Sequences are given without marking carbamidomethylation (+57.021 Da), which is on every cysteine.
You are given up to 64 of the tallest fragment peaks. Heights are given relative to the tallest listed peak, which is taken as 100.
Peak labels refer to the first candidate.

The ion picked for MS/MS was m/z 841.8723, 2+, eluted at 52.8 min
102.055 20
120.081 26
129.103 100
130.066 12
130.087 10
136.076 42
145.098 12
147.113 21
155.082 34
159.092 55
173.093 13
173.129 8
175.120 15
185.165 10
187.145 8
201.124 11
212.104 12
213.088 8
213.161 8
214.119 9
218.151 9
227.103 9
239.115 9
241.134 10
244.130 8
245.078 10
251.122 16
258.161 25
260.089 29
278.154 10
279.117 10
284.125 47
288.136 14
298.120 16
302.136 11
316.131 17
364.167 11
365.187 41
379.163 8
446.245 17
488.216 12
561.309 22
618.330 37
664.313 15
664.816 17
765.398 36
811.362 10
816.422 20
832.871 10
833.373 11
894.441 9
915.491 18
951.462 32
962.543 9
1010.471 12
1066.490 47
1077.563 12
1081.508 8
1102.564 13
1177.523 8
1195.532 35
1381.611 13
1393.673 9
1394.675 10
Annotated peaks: 147.113 -> y(1)+ | 278.154 -> y(2)+ | 365.187 -> y(3)+ | 561.309 -> y(5)+ | 618.330 -> y(6)+ | 765.398 -> y(7)+ | 894.441 -> y(8)+ | 951.462 -> y(9)+ | 1066.490 -> y(10)+ | 1195.532 -> y(11)+ | 1381.611 -> y(12)+ | 173.093 -> b(2)+ | 302.136 -> b(3)+ | 488.216 -> b(4)+ | 129.103 -> y(1)-H2O+ | 130.087 -> y(1)-NH3+ | 446.245 -> y(4)-H2O+ | 1177.523 -> y(11)-H2O+ | 155.082 -> b(2)-H2O+ | 284.125 -> b(3)-H2O+ | 145.098 -> a(2)+ | 832.871 -> p-H2O++ | 245.078 -> ED internal | 288.136 -> EW-CO internal | 298.120 -> EW-H2O internal | 316.131 -> EW internal | 102.055 -> immonium E | 120.081 -> immonium F | 159.092 -> immonium W | 833.373 -> p-H2O++ isotope
Candidate: ATEWEDGEFGPVSMK
Match probability: 99%
Modified residues: none
Chemical formula: C74H107N17O26S
Share of listed intensity explained: 63%
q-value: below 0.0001
Observed mass: 1681.730 Da
Order taken from the database: A1-T2, P11-V12

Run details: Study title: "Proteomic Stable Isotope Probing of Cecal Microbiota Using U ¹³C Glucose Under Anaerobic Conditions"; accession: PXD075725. Experimental condition: organism: mouse cecal microbiota; treatment: 100% U-13C glucose labelling; medium: deoxygenated M9 medium with 0.3 g/L sodium thioglycolate; setting: anaerobic incubation. Digested with trypsin. Peptides were fragmented with HCD and the spectra were recorded on Orbitrap Fusion Lumos.